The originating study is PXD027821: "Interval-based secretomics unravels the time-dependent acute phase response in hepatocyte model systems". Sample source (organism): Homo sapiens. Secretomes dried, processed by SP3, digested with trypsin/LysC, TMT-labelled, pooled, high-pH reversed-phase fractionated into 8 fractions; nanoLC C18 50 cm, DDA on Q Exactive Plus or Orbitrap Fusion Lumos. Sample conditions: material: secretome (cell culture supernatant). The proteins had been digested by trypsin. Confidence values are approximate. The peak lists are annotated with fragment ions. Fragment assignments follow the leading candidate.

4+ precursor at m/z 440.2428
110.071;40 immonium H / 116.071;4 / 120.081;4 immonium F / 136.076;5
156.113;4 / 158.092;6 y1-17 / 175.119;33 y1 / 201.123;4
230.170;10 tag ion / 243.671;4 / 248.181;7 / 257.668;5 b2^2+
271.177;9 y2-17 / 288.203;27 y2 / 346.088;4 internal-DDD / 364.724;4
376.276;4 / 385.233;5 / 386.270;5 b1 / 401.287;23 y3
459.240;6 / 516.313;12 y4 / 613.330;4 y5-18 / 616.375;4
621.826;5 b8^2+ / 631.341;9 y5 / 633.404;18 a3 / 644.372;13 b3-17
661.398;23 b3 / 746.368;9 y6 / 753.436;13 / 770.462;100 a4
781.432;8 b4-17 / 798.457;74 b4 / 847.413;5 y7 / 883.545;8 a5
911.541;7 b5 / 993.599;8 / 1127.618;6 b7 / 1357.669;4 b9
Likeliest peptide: (+229.16)-RQFHLTDDDLLR (99%)
PTMs: a TMT 6/10/11-plex tag on the N-terminus
Calculated mass: 1756.9423 Da
Bond coverage: 11 of 11
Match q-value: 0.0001
Source protein: 1,4-alpha-glucan-branching enzyme (GBE1, Q04446)
Residues: 565-576
Order not fixed by the main ion series: none